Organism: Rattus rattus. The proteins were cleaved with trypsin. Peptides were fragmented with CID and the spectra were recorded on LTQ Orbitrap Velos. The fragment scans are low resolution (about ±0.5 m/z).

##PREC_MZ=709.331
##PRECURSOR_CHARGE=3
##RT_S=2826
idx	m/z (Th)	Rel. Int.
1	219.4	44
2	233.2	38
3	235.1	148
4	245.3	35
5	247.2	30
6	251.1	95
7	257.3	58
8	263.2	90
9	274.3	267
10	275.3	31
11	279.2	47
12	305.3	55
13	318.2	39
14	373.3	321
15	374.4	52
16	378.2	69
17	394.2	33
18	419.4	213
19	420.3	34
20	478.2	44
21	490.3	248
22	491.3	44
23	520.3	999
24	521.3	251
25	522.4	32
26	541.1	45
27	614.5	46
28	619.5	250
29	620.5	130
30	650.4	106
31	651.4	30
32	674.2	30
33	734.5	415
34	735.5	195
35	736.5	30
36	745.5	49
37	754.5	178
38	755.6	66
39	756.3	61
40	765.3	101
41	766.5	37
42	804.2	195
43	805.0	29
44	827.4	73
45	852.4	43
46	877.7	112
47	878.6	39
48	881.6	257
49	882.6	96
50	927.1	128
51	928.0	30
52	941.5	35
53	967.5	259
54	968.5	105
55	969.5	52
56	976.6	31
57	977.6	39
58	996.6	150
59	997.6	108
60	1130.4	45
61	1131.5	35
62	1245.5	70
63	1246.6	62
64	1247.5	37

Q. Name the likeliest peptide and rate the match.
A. [iTRAQ8plex]-NAC[Carbamidomethyl]DSDYDFDVFVVR 0.99

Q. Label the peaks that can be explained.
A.
y4 520.3
y6 734.5
y3 373.3
y2 274.3
b6 967.5
y7 881.6
y4 13C 521.3
y5 619.5
b1 419.4
b11++ 804.2
y6 13C 735.5
b10++ 754.5
y8 996.6
y5 13C 620.5
b13++ 927.1
b12++ 877.7
y8 13C 997.6
b3 650.4
b6 13C 968.5
b4 765.3
y7 13C 882.6
b8 1245.5
b8 13C 1246.6
y2-NH3 257.3
y3 13C 374.4
b7 1130.4
b5 852.4
b4 13C 766.5
b7 13C 1131.5
b1 13C 420.3
b14++ 976.6
b3 13C 651.4

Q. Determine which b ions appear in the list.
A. b1, b3, b4, b5, b6, b7, b8, b10, b11, b12, b13 and b14.

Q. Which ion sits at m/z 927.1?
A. m/z 927.1, ion b13++, the first 13 residues (NACDSDYDFDVFV), charge 2+.